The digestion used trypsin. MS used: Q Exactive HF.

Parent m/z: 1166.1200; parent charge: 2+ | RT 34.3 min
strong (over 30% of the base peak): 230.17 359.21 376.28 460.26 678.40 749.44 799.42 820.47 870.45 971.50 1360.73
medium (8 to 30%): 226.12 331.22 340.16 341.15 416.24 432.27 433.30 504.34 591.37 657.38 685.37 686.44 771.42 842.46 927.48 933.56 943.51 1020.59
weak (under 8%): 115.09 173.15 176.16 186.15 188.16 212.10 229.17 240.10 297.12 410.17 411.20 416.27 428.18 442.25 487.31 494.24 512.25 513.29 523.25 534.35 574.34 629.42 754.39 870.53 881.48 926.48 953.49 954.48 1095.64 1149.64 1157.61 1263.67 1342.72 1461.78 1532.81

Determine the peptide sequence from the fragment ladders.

The neutral mass calculated from the precursor m/z 1166.1200 and charge 2+ is 2330.225 Da.

y series, C-terminal end first, starting from the mass of water plus a proton (19.018):
y1 376.28: +357.26 = K(+229.16)
y2 504.34: +128.06 = Q
y3 591.37: +87.03 = S
y4 678.40: +87.03 = S
y5 749.44: +71.04 = A
y6 820.47: +71.03 = A
y7 933.56: +113.09 = L/I
y8 1020.59: +87.03 = S
y9 1149.64: +129.05 = E
y10 1263.67: +114.03 = N
y11 1360.73: +97.06 = P
y12 1461.78: +101.05 = T
y13 1532.81: +71.03 = A
Whole peptide (MH+) minus the last y ion: 798.42 = unidentified residues

Here is the b series, read from the N-terminus and starting from a proton (1.007):
b1 359.21: +358.20 = E with the terminal +229.16
b2 460.26: +101.05 = T
b4 685.37: +225.11 = a mass that would fit P + Q
b5 799.42: +114.05 = N
b6 870.45: +71.03 = A
b7 971.50: +101.05 = T

That gives (tmt)-ET{225.11}NATPNESLAASSQK(tmt); these steps do not settle the rest. Leu and Ile weigh the same, so both are written L.

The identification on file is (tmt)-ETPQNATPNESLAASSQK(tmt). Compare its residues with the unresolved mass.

The gap of 225.11 is PQ, calculated 225.111.
Whole peptide: calculated 2330.212 Da, measured 2330.225.

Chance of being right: 0.99
Peak annotations: {"y1": 376.28, "y2": 504.34, "y3": 591.37, "y4": 678.40, "y5": 749.44, "y6": 820.47, "y7": 933.56, "y8": 1020.59, "y9": 1149.64, "y10": 1263.67, "y11": 1360.73, "y12": 1461.78, "y13": 1532.81, "b1": 359.21, "b2": 460.26, "b4": 685.37, "b5": 799.42, "b6": 870.45, "b7": 971.50, "y2-NH3": 487.31, "y3-NH3": 574.34, "y11-H2O": 1342.72, "y16-H2O 2+": 927.48, "b2-H2O": 442.25, "b7-H2O": 953.49, "b7-NH3": 954.48, "a1": 331.22, "a2": 432.27, "a4": 657.38, "a5": 771.42, "a6": 842.46, "a7": 943.51, "prec-NH3 2+": 1157.61, "PN internal": 212.10, "PQ internal": 226.12, "PQN internal": 340.16, "PNE internal": 341.15, "PQNA internal": 411.20, "PNES internal": 428.18, "PQNAT internal": 512.25, "cleaved tag": 230.17}